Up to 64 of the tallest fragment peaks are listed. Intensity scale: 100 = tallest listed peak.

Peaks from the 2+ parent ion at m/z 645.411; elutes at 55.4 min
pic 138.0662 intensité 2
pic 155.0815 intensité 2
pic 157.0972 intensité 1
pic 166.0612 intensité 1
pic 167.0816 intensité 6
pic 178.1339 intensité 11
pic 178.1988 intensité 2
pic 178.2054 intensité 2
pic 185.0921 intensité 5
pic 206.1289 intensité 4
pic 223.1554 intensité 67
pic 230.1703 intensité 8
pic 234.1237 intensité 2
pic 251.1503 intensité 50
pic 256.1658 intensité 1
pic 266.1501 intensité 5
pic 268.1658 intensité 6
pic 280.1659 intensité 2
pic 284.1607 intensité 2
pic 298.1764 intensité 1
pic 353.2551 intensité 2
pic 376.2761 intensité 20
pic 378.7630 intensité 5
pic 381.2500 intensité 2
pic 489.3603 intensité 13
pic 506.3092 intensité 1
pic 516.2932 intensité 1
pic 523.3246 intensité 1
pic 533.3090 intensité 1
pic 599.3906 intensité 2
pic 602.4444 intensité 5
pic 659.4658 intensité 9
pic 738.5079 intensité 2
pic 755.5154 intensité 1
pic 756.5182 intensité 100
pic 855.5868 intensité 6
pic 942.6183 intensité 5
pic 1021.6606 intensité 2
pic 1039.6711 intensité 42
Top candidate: HLPSVPGLLK(tmt)
Est. probability: 99%
PTMs: a TMT 6/10/11-plex tag on K10
Calculated mass: 1288.8070 Da
Bonds covered: 8 of 9
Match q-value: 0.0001
Protein's organism: Mus musculus
Measured neutral mass: 1288.807 Da
Fragment ions: internal-PG (155.08) | internal-PS-CO (157.10) | internal-PS-H2O (167.08) | internal-PS (185.09) | a2 (223.16) | tag ion (230.17) | b2 (251.15) | internal-PSV-H2O (266.15) | internal-PGL (268.17) | internal-LPS-H2O (280.17) | internal-PSV (284.16) | internal-LPS (298.18) | y1 (376.28) | y5++ (378.76) | internal-PGLL (381.25) | y2 (489.36) | b5-H2O (516.29) | y3 (602.44) | y4 (659.47) | y5 (756.52) | y6 (855.59) | y7 (942.62) | y8-H2O (1021.66) | y8 (1039.67)

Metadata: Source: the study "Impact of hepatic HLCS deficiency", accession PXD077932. The origin of the sample is Mus musculus. Sample details: run type: fraction series; material: liver; genotype: Hlcs floxed; time: 24 h fasted; tmt mix: eGFP-injected control and iCre-injected Hlcs liver knockout; fraction: 7. For digestion, trypsin was used. Precursors were fragmented using HCD; instrument: Orbitrap Fusion Lumos.